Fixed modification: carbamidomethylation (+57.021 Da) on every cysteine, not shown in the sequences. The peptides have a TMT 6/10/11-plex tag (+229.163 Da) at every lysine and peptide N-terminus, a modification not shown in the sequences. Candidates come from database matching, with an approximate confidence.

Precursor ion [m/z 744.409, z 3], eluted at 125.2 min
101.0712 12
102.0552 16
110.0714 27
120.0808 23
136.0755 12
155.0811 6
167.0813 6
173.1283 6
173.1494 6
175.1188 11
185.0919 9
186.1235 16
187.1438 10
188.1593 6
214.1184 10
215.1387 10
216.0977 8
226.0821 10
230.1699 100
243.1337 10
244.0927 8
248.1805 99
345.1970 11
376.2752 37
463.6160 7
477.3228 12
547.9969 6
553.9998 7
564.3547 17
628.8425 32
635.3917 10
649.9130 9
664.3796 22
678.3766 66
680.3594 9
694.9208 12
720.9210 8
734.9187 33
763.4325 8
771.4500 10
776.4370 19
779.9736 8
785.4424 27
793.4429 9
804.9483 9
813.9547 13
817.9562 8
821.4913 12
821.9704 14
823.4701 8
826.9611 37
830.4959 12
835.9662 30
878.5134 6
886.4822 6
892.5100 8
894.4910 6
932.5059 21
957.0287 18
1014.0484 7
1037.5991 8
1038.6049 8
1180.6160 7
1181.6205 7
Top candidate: DTLTSRPAQGVITTLENVS
Est. probability: 99%
Other possibilities: nothing close
Elemental formula: C92[13C]4H164N25[15N]O34; Calculated mass: 2230.2008 Da; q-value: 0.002; Organism: Mus musculus; Termini: one end was not made by the enzyme; Residues whose order the peaks leave open: T2-G10, V18-S19
Matched peaks: 230.1699 [cleaved tag]; 678.3766 [b11^2]; 826.9611 [b14-H2O^2]; 734.9187 [b12^2]; 628.8425 [b10^2]; 835.9662 [b14^2]; 785.4424 [b13^2]; 776.4370 [b13-H2O^2]; 957.0287 [b16^2]; 102.0552 [immonium E]; 101.0712 [immonium Q]; 345.1970 [b1]; 892.5100 [b15^2]; 1014.0484 [b17^2]; 886.4822 [b6-NH3]

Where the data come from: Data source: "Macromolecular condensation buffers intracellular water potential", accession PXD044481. The analysed material came from Mus musculus. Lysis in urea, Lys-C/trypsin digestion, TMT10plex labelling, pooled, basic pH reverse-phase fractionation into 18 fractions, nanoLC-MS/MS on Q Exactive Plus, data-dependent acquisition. Proteins were cut into peptides with trypsin. The peptide ions were fragmented by HCD.